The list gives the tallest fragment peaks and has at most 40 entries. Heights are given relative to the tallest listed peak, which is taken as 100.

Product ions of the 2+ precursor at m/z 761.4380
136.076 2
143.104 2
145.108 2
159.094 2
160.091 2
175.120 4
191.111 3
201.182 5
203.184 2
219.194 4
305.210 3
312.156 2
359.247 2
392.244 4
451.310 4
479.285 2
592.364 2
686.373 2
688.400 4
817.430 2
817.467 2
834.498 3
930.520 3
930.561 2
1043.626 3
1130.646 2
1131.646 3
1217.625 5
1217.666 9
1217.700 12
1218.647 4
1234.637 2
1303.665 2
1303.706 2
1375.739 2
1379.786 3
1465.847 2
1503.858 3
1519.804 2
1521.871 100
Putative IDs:
#1 (itraq8)-SSLLELSEAIR [90%]
Formula: C59[13C]7H116N17[15N]O22
Intensity explained: 14%
Cleavages seen: 7 of 10
Interpreted peaks:
136.076 2 unknown
143.104 2 unknown
145.108 2 unknown
159.094 2 unknown
160.091 2 unknown
175.120 4 y(1)
191.111 3 unknown
201.182 5 unknown
203.184 2 unknown
219.194 4 unknown
305.210 3 unknown
312.156 2 unknown
359.247 2 y(3)
392.244 4 b(1)
451.310 4 unknown
479.285 2 b(2)
592.364 2 b(3)
686.373 2 unknown
688.400 4 y(6)
817.430 2 y(7)
817.467 2 unknown
834.498 3 b(5)
930.520 3 y(8)
930.561 2 unknown
1043.626 3 y(9)
1130.646 2 y(10)
1131.646 3 unknown
1217.625 5 unknown
1217.666 9 unknown
1217.700 12 unknown
1218.647 4 unknown
1234.637 2 unknown
1303.665 2 unknown
1303.706 2 unknown
1375.739 2 unknown
1379.786 3 unknown
1465.847 2 unknown
1503.858 3 unknown
1519.804 2 unknown
1521.871 100 unknown

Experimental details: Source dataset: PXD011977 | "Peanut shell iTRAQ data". The sample was prepared from Arachis hypogaea. Conditions of this sample: run type: fraction series; material: shell; extract: high-pH reversed-phase peptide fraction; itraq channels: mixed treatment conditions. Digestion enzyme: trypsin. Which instrument? TripleTOF 5600.